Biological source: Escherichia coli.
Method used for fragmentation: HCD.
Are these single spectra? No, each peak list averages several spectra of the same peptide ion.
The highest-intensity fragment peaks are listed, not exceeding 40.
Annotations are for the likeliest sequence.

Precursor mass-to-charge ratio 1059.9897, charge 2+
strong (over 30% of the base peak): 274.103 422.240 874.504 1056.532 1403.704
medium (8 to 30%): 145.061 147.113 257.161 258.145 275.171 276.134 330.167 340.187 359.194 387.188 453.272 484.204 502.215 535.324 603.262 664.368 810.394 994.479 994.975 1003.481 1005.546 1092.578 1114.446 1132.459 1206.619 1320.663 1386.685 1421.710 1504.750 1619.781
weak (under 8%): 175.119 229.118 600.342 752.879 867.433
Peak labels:
y(1) +K	147.11
y(2) +Q	275.17
y(3) +F	422.24
y(4) +L	535.32
y(5) +E	664.37
y(7) +PI	874.50
y(8) +M	1005.55
y(9) +S	1092.58
y(10) +N	1206.62
b(2) +SG	145.06
b(3) +E	274.10
b(4) +I	387.19
b(5) +D	502.22
b(10)	1114.45
y(2)-H2O	257.16
y(2)-NH3	258.15
b(5)-H2O	484.20
a(4)	359.19
internal ID	229.12
internal FQ	276.13
internal PIE	340.19
internal PIEL	453.27
internal PIELF	600.34
Putative peptide: SGEIDM(ox)TYNSMPIELFQK (prob. 99%)
Elemental formula: C92H143N21O32S2
Cleavages seen: 13 of 17
Order not shown by the fragments: S1-G2, M6-Y8, P12-I13